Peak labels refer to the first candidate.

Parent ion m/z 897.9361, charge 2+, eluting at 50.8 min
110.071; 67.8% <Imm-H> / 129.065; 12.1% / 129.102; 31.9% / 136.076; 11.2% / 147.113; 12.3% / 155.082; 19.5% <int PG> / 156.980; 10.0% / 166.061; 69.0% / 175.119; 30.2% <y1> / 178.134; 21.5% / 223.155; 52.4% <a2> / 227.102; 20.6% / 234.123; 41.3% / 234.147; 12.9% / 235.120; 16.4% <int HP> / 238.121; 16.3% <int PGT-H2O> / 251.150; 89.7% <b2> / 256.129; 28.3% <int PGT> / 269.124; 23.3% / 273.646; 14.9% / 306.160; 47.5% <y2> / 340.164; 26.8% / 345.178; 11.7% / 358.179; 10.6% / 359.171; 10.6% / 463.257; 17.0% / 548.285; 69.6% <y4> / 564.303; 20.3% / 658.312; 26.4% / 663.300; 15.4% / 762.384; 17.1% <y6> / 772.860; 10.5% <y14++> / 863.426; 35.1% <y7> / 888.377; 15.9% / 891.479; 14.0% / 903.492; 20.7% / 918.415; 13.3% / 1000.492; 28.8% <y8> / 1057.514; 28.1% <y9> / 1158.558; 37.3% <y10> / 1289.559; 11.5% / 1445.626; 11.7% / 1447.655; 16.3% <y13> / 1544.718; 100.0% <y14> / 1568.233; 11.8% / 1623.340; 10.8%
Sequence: LHPGTMTGHTVDIEMR, 99%
Mods: none; Elemental formula: C75H123N23O24S2; Precursor error: +1.3 ppm; Protein match: Ribose 1,5-bisphosphate isomerase (HVO_0966, D4GV73); Position in protein: 236-251; Species: Haloferax volcanii; Observed mass: 1793.858 Da

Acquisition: Species: Haloferax volcanii. Sample details: material: cytoplasmic extract, nickel affinity eluate; extract: His6-tag co-affinity isolation, tryptic digest. Peptides were produced with trypsin as the protease. Setup: LTQ Orbitrap Velos, HCD.